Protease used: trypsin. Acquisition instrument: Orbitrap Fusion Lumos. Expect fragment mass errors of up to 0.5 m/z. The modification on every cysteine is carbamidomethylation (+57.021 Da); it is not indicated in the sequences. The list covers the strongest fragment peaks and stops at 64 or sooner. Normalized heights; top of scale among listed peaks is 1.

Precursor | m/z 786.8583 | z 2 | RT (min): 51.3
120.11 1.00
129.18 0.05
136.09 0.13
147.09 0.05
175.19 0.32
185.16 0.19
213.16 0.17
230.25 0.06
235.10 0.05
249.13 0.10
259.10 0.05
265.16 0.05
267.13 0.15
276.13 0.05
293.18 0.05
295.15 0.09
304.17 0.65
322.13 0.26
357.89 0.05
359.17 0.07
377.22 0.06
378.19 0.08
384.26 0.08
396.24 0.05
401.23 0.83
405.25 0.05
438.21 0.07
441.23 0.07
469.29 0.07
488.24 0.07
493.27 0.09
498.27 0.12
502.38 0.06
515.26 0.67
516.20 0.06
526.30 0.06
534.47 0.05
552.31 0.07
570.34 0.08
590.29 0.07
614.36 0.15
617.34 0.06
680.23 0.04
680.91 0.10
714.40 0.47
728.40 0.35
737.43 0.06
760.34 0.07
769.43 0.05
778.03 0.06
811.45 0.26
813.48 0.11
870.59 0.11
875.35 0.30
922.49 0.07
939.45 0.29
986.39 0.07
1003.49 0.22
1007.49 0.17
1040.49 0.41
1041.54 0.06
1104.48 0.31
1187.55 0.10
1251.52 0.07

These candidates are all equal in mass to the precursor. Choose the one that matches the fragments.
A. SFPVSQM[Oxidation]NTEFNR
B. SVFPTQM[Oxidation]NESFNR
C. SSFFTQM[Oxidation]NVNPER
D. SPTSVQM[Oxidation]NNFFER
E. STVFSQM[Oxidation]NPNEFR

SSFFTQM[Oxidation]NVNPER (C). Count of matched b and y ions: 2 for A, 2 for B, 16 for C, 3 for D and 4 for E.

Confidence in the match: high
Ions assigned: 120.11 (imm(F)), 147.09 (a2), 175.19 (y1), 304.17 (y2), 322.13 (b3), 384.26 (y3-NH3), 401.23 (y3), 438.21 (y7²⁺), 441.23 (a4), 469.29 (b4), 493.27 (y8-H2O²⁺), 498.27 (y4-NH3), 502.38 (y8²⁺), 515.26 (y4), 516.20 (y4 iso1), 552.31 (b5-H2O), 570.34 (b5), 614.36 (y5), 617.34 (y10-H2O²⁺), 680.23 (b6-H2O), 728.40 (y6), 778.03 (prec-H2O²⁺), 875.35 (y7), 986.39 (y8-NH3), 1003.49 (y8), 1040.49 (b9-H2O), 1104.48 (y9)